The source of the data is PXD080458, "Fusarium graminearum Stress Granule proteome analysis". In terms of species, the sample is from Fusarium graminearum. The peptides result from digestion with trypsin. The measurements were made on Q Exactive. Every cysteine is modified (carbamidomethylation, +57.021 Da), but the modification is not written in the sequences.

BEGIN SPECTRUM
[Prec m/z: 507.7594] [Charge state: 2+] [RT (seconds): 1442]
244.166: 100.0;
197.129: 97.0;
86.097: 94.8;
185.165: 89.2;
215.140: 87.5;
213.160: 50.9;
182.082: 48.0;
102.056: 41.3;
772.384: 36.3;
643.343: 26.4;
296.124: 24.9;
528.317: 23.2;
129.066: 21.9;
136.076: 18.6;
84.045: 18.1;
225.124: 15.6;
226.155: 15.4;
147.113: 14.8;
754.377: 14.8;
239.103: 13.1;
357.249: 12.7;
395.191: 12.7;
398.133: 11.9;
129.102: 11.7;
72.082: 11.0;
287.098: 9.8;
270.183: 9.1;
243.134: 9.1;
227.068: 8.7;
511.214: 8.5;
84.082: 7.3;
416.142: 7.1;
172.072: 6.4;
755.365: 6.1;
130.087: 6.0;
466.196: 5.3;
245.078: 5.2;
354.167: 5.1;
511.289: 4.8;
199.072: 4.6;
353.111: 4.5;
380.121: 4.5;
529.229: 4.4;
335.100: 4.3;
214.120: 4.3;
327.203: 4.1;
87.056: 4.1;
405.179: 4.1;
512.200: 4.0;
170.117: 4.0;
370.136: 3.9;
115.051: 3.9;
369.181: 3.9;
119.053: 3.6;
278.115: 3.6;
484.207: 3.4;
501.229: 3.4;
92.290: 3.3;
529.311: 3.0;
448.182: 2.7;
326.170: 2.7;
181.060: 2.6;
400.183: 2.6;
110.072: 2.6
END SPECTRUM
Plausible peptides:
#1 EIEDGNLPK - 99%
Formula: C43H71N11O17
Calculated mass: 1013.5029 Da
Precursor mass error: +1.3 ppm
Matched intensity: 54%
Bond coverage: 6 of 8
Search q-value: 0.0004
Source protein: Alternative oxidase (FUG_LOCUS580620, A0A2H3FWF2)
Protein positions: 262-270
Organism: Gibberella zeae
Precursor neutral mass: 1013.504 Da
Order taken from the database: E1-I2, G5-N6
What each peak is: y2 at 244.17, Imm-L/I at 86.10, a2 at 215.14, a1 at 102.06, y7 at 772.38, y6 at 643.34, y5 at 528.32, Imm-E-H2O at 84.05, b2-H2O at 225.12, y2-H2O at 226.16, y1 at 147.11, y7-H2O at 754.38, y3 at 357.25, y1-H2O at 129.10, internal DGN at 287.10, b2 at 243.13, internal ED-H2O at 227.07, Imm-K-NH3 at 84.08, internal EDGN at 416.14, internal GN at 172.07, y7-NH3 at 755.37, y1-NH3 at 130.09, internal ED at 245.08, b3-H2O at 354.17, y5-NH3 at 511.29, Imm-N at 87.06, internal DGNL at 400.18